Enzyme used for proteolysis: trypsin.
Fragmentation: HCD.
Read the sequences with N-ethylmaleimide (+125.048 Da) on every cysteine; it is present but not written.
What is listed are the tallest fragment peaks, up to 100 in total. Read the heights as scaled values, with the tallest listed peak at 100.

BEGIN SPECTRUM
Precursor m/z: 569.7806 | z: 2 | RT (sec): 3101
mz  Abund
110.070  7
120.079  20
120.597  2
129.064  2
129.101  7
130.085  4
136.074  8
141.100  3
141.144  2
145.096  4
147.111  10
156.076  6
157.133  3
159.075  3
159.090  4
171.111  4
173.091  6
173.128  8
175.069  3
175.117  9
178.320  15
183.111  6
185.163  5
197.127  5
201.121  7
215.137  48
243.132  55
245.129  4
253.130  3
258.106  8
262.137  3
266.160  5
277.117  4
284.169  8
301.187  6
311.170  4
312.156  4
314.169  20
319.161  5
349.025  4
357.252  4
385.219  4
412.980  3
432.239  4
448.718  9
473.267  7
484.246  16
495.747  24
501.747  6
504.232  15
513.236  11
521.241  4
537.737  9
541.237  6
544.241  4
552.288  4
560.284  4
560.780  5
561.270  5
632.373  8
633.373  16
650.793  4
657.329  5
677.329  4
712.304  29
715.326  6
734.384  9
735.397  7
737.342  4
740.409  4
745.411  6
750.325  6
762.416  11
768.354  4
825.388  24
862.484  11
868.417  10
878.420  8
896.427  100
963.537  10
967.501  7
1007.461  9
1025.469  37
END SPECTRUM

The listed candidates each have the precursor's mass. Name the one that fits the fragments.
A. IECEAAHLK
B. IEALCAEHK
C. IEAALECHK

B
Totals of matched b and y ions: 6 for A, 11 for B and 9 for C.

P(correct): 0.99
Fragment matches: 110.07 immonium H, 129.10 y1-H2O, 130.09 y1-NH3, 147.11 y1, 215.14 a2, 243.13 b2, 266.16 y2-H2O, 284.17 y2, 314.17 b3, 448.72 y7++, 484.25 y4, 504.23 y8-H2O++, 513.24 y8++, 561.27 p-NH3++, 712.30 y5, 825.39 y6, 878.42 y7-H2O, 896.43 y7, 1007.46 y8-H2O, 1025.47 y8